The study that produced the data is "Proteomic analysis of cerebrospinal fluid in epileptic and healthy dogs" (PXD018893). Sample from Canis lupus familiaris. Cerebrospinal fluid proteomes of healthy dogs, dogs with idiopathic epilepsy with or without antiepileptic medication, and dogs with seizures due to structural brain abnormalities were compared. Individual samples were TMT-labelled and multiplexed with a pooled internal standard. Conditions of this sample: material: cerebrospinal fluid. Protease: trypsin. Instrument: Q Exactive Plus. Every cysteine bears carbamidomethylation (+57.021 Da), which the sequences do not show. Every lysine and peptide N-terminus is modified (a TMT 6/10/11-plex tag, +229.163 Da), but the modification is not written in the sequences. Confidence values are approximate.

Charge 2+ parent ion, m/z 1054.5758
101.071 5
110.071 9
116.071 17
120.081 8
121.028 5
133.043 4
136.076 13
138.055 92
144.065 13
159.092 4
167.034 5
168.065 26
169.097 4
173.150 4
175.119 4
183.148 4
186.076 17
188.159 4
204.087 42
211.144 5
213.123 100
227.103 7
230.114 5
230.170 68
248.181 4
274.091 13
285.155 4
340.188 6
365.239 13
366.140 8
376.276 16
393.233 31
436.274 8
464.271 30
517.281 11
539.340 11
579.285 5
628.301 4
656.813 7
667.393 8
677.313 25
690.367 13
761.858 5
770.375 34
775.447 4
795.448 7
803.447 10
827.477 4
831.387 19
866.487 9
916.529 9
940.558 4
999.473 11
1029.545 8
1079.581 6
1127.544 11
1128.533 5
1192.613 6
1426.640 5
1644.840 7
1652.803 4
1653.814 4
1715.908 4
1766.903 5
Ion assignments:
y1: 376.276
y2: 539.340
y3: 667.393
y4: 795.448
y5: 866.487
y6: 1029.545
y7: 1192.613
y12: 1715.908
b1: 393.233
b2: 464.271
b4: 690.367
b5: 803.447
b6: 916.529
b7: 1079.581
a1: 365.239
a2: 436.274
a5: 775.447
immonium Q: 101.071
immonium Y: 136.076
tag ion: 230.170
Putative IDs:
#1 YAPELLYYAQQYK	99%
PTMs: only the fixed ones
Molecular formula: C96[13C]8H152N18[15N]2O26
Share of listed intensity explained: 32%
Bonds covered: 11 of 12
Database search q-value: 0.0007
From protein: Albumin (ALB, P49822)
Specificity: one end was not made by the enzyme
Stretches of unproven order: P3-E4